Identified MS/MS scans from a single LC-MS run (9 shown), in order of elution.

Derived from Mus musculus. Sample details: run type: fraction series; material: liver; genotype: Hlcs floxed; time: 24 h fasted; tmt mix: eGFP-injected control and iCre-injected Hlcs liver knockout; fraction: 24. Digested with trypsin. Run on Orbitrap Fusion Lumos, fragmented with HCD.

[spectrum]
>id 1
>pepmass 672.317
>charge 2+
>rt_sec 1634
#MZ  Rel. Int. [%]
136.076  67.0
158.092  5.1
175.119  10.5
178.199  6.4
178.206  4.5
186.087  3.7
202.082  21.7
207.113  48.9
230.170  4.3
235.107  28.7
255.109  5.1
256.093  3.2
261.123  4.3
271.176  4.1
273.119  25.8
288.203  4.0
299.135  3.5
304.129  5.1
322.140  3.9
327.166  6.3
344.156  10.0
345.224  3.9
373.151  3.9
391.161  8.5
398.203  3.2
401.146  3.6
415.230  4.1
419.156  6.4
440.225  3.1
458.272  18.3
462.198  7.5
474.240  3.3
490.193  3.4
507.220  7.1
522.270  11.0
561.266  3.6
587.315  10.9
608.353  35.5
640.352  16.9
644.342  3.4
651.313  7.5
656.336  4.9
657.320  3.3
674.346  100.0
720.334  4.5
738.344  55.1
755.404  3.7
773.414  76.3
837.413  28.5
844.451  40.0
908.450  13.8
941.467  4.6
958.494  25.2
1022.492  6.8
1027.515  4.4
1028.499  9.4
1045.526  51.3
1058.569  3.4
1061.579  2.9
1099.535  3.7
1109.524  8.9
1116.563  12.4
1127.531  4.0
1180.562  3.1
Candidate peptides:
* YASNAVSESM[+15.9949]IR, probability 0.99
Interpreted peaks: 136.076 (immonium Y), 158.092 (y1-NH3), 175.119 (y1), 207.113 (a2), 235.107 (b2), 255.109 (int ASN-H2O), 271.176 (y2-NH3), 273.119 (int ASN), 288.203 (y2), 304.129 (b3-H2O), 322.140 (b3), 344.156 (int ASNA), 419.156 (b4-NH3), 458.272 (y4-CH4SO), 490.193 (b5-NH3), 507.220 (b5), 522.270 (y4), 587.315 (y5-CH4SO), 651.313 (y5), 674.346 (y6-CH4SO), 720.334 (y6-H2O), 738.344 (y6), 773.414 (y7-CH4SO), 837.413 (y7), 844.451 (y8-CH4SO), 908.450 (y8), 958.494 (y9-CH4SO), 1022.492 (y9), 1045.526 (y10-CH4SO), 1109.524 (y10), 1116.563 (y11-CH4SO), 1180.562 (y11)

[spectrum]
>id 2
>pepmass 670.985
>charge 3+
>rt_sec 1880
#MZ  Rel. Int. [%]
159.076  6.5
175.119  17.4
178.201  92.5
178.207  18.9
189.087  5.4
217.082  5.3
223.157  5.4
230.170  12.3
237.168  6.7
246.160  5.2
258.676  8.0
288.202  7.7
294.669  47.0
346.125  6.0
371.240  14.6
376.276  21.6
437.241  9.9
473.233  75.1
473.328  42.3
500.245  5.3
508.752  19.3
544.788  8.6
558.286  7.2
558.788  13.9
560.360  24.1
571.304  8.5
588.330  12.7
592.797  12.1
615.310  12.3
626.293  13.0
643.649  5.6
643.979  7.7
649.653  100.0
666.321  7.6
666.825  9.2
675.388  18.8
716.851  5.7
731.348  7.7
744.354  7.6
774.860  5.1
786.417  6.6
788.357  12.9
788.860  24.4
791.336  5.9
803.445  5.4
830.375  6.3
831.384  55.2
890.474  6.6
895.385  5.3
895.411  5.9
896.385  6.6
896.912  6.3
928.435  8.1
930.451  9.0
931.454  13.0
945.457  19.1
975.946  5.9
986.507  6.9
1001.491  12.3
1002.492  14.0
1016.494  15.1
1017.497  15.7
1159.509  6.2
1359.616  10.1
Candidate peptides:
* [+229.1629]-RSDQGGDAVSEEDM[+15.9949]LR selected as M+1, probability 0.99
Interpreted peaks: 175.119 (y1), 230.170 (cleaved tag), 288.202 (y2), 294.669 (b3^2+), 346.125 (int SEE), 371.240 (y3-CH4SO), 473.233 (b7^2+), 508.752 (b8^2+), 558.286 (b9^2+), 558.788 (b9^2+ M+1), 571.304 (b3-NH3), 588.330 (b3), 592.797 (b10-H2O^2+), 615.310 (y5-CH4SO), 666.321 (b11^2+), 666.825 (b11^2+ M+1), 744.354 (y6-CH4SO), 788.357 (b13^2+), 788.860 (b13^2+ M+1), 831.384 (y7-CH4SO), 895.385 (y7), 896.385 (y7 M+1), 928.435 (b7-NH3), 930.451 (y8-CH4SO), 931.454 (y8-CH4SO M+1), 945.457 (b7), 1001.491 (y9-CH4SO), 1002.492 (y9-CH4SO M+1), 1016.494 (b8), 1017.497 (b8 M+1)

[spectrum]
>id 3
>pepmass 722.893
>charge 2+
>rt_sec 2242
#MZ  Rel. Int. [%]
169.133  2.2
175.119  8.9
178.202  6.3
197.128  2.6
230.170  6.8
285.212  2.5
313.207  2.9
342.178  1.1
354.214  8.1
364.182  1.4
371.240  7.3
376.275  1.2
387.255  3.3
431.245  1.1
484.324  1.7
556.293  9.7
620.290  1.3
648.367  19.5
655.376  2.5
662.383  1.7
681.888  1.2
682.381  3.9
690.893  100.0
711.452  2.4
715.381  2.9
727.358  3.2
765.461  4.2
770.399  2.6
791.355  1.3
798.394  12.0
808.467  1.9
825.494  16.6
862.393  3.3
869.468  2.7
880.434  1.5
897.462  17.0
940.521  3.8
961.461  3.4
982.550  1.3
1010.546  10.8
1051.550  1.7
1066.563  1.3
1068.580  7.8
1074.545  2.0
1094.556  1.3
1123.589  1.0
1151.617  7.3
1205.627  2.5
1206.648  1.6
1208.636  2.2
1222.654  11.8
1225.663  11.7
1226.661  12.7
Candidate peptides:
* [+229.1629]-M[+15.9949]QDNGAVIPVR, probability 0.99
Interpreted peaks: 175.119 (y1), 230.170 (cleaved tag), 342.178 (int NGAV), 354.214 (y3-NH3), 371.240 (y3), 484.324 (y4), 556.293 (b3-CH4SO), 620.290 (b3), 690.893 (parent-CH4SO^2+), 711.452 (y7), 727.358 (b5-CH4SO), 791.355 (b5), 798.394 (b6-CH4SO), 808.467 (y8-NH3), 825.494 (y8), 862.393 (b6), 897.462 (b7-CH4SO), 940.521 (y9), 961.461 (b7), 1010.546 (b8-CH4SO), 1051.550 (y10-NH3), 1068.580 (y10), 1074.545 (b8)

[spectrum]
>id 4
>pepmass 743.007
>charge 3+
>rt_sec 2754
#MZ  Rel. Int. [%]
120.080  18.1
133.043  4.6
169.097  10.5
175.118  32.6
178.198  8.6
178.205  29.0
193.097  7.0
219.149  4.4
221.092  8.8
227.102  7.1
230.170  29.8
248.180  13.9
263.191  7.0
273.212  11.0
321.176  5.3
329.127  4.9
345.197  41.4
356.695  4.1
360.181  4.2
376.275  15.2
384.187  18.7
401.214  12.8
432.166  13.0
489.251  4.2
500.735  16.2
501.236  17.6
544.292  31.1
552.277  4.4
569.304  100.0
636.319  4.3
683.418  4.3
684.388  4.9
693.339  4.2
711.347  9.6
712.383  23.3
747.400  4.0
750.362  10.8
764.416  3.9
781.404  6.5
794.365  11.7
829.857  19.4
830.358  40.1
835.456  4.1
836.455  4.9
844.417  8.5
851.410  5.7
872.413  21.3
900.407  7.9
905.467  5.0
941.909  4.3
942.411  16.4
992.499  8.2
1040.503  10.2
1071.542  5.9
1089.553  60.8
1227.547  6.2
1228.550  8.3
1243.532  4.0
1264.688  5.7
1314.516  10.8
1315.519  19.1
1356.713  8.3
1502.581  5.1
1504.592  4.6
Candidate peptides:
* [+229.1629]-N[+0.9840]GSFGGTFNDC[+57.0215]RDPAPER, probability 0.99
Interpreted peaks: 120.080 (immonium F), 133.043 (immonium C(cam)), 175.118 (y1), 230.170 (cleaved tag), 345.197 (b1), 384.187 (y3-NH3), 401.214 (y3), 432.166 (int DC[+57.0215]R), 489.251 (b3), 500.735 (y8^2+), 501.236 (y8^2+ M+1), 552.277 (y5-NH3), 569.304 (y5), 636.319 (b4), 693.339 (b5), 750.362 (b6), 829.857 (b13^2+), 851.410 (b7), 941.909 (y17^2+), 1227.547 (b10), 1228.550 (b10 M+1)

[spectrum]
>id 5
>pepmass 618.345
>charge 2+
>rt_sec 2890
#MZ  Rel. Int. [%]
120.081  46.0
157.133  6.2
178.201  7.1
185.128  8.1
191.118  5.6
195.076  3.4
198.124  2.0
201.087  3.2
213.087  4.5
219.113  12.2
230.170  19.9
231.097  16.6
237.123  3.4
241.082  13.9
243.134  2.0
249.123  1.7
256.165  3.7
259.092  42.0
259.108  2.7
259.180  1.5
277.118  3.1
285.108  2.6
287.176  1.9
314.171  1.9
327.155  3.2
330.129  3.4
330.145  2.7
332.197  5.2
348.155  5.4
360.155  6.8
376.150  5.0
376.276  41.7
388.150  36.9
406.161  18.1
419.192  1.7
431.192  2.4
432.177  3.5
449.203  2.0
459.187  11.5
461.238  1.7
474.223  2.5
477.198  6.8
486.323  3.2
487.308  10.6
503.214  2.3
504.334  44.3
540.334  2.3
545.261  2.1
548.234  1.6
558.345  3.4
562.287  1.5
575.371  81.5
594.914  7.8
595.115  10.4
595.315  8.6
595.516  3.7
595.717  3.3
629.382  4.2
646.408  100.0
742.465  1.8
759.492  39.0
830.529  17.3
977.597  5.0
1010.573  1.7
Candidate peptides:
* EEFALAAQK[+229.1629], probability 0.99
Interpreted peaks: 120.081 (immonium F), 157.133 (int AL-CO), 185.128 (int AL), 191.118 (int FA-CO), 219.113 (int FA), 230.170 (cleaved tag), 231.097 (a2), 241.082 (b2-H2O), 249.123 (int EF-CO), 256.165 (int ALA), 259.092 (b2), 259.108 (int EF-H2O), 277.118 (int EF), 330.145 (int EFA-H2O), 332.197 (int FAL), 348.155 (int EFA), 376.276 (y1), 388.150 (b3-H2O), 406.161 (b3), 449.203 (a4), 459.187 (b4-H2O), 461.238 (int EFAL), 477.198 (b4), 486.323 (y2-H2O), 487.308 (y2-NH3), 504.334 (y2), 558.345 (y3-NH3), 575.371 (y3), 629.382 (y4-NH3), 646.408 (y4), 742.465 (y5-NH3), 759.492 (y5), 830.529 (y6), 977.597 (y7)

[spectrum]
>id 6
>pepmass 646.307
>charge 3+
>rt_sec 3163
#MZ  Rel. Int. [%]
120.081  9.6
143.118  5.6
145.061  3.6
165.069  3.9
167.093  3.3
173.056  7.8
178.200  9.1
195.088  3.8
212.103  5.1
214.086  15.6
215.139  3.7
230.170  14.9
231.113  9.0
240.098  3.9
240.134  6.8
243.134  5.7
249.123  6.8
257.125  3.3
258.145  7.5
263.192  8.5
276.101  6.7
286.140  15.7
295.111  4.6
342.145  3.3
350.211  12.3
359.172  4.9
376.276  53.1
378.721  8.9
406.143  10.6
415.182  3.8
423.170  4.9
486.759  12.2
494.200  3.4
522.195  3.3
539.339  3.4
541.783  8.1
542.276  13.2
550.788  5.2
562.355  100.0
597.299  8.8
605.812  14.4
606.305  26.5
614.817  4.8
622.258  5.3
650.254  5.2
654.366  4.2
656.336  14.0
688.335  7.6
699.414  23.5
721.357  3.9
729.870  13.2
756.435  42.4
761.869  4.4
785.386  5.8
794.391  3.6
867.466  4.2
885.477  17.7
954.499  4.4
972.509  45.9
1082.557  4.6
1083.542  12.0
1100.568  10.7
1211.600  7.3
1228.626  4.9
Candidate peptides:
* DGLEFM[+15.9949]QQSEGHWK[+229.1629], probability 0.99
Interpreted peaks: 120.081 (immonium F), 145.061 (a2), 167.093 (int GH-CO), 173.056 (b2), 195.088 (int GH), 215.139 (int LE-CO), 230.170 (cleaved tag), 243.134 (int LE), 257.125 (int QQ), 258.145 (a3), 276.101 (int M[+15.9949]Q), 286.140 (b3), 295.111 (int FM[+15.9949]), 350.211 (y3^2+), 376.276 (y1), 378.721 (y4^2+), 415.182 (b4), 423.170 (int FM[+15.9949]Q), 486.759 (y6^2+), 541.783 (y7-H2O^2+), 542.276 (y7-NH3^2+), 550.788 (y7^2+), 562.355 (y2), 605.812 (y8-H2O^2+), 606.305 (y8-NH3^2+), 614.817 (y8^2+), 656.336 (y9-CH4SO^2+), 688.335 (y9^2+), 699.414 (y3), 729.870 (y10-CH4SO^2+), 756.435 (y4), 761.869 (y10^2+), 867.466 (y5-H2O), 885.477 (y5), 954.499 (y6-H2O), 972.509 (y6), 1082.557 (y7-H2O), 1083.542 (y7-NH3), 1100.568 (y7), 1211.600 (y8-NH3), 1228.626 (y8)

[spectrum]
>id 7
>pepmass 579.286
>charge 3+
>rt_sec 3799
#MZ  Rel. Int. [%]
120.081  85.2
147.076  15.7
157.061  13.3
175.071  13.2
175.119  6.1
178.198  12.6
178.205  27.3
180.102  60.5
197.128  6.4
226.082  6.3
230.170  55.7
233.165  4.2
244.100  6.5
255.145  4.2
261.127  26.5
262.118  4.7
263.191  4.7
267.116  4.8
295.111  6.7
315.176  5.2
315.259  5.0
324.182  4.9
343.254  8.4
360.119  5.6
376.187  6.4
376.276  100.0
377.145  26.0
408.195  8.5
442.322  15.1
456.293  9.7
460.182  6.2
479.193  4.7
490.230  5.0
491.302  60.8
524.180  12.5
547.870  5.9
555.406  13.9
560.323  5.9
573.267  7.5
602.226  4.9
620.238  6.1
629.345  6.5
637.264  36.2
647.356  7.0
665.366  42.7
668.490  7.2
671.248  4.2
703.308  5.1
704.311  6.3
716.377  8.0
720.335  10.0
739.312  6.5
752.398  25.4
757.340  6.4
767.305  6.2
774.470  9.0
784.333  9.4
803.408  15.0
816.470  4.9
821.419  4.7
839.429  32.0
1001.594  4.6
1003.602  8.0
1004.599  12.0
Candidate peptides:
* LM[+15.9949]FNDFLSSSSDK[+229.1629], probability 0.99
Interpreted peaks: 120.081 (immonium F), 147.076 (int SS-CO), 157.061 (int SS-H2O), 175.071 (int SS), 197.128 (b2-CH4SO), 230.170 (cleaved tag), 261.127 (b2), 262.118 (int FN), 267.116 (int M[+15.9949]F-CO), 295.111 (int M[+15.9949]F), 324.182 (y4-H2O^2+), 376.187 (int DFL), 376.276 (y1), 377.145 (int FND), 408.195 (b3), 490.230 (int NDFL), 491.302 (y2), 524.180 (int M[+15.9949]FND), 560.323 (y3-H2O), 573.267 (b5-CH4SO), 620.238 (b5-NH3), 637.264 (b5), 647.356 (y4-H2O), 665.366 (y4), 720.335 (b6-CH4SO), 752.398 (y5), 767.305 (b6-NH3), 784.333 (b6), 821.419 (y6-H2O), 839.429 (y6)

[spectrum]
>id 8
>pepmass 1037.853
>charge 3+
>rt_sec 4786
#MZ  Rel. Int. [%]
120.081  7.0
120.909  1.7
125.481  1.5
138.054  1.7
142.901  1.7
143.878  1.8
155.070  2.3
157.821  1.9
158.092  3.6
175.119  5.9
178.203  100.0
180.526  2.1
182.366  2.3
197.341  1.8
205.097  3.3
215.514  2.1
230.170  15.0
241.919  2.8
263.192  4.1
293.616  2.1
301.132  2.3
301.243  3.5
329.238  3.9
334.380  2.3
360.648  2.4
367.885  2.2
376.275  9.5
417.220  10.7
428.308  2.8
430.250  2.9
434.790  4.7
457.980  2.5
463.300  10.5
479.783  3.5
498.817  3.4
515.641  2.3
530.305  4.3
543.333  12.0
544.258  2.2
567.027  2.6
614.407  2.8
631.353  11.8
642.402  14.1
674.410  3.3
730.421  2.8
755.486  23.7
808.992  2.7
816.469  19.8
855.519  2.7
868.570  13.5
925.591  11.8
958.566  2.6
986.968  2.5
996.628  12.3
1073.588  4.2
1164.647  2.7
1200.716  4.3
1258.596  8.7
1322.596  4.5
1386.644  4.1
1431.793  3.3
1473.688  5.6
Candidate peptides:
* [+229.1629]-VVDVILGAFGAC[+57.0215]AASQGC[+57.0215]M[+15.9949]NNVTLGNAR selected as M+1, probability 0.99
Interpreted peaks: 120.081 (immonium F), 158.092 (y1-NH3), 175.119 (y1), 230.170 (cleaved tag), 301.243 (a1), 329.238 (b1), 417.220 (y4), 428.308 (b2), 530.305 (y5), 543.333 (b3), 614.407 (a4), 631.353 (y6), 642.402 (b4), 730.421 (y7), 755.486 (b5), 868.570 (b6), 925.591 (b7), 996.628 (b8), 1200.716 (b10), 1258.596 (y12-CH4SO), 1322.596 (y12), 1431.793 (b12), 1473.688 (y14-CH4SO)

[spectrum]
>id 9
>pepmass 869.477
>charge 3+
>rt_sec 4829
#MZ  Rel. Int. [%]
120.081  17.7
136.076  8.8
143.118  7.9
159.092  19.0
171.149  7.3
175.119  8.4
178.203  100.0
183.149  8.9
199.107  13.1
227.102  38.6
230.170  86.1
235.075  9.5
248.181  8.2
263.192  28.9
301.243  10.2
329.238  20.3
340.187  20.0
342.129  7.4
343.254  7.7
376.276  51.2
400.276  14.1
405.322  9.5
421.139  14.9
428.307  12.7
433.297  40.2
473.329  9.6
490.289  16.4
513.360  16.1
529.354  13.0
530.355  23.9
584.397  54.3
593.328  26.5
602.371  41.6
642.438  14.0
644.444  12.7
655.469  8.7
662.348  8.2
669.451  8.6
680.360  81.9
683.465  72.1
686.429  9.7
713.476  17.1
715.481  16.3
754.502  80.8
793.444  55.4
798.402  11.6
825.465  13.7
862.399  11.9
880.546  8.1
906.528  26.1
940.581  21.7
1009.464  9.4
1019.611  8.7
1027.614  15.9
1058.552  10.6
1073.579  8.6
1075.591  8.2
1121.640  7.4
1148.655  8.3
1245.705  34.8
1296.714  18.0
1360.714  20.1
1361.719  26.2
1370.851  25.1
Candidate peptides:
* [+229.1629]-GILAVAWSM[+15.9949]ADPELLLSC[+57.0215]GK[+229.1629] selected as M+1, probability 0.98
Interpreted peaks: 159.092 (immonium W), 199.107 (int PE-CO), 227.102 (int PE), 230.170 (cleaved tag), 235.075 (int SM[+15.9949]), 340.187 (int PEL), 342.129 (int DPE), 376.276 (y1), 400.276 (b2), 421.139 (int SM[+15.9949]AD), 433.297 (y2), 513.360 (b3), 584.397 (b4), 593.328 (y3), 655.469 (a5), 662.348 (y4-H2O), 680.360 (y4), 683.465 (b5), 754.502 (b6), 793.444 (y5), 906.528 (y6), 940.581 (b7), 1019.611 (y7), 1027.614 (b8), 1148.655 (y8), 1296.714 (b11-CH4SO), 1360.714 (b11), 1361.719 (b11 M+1)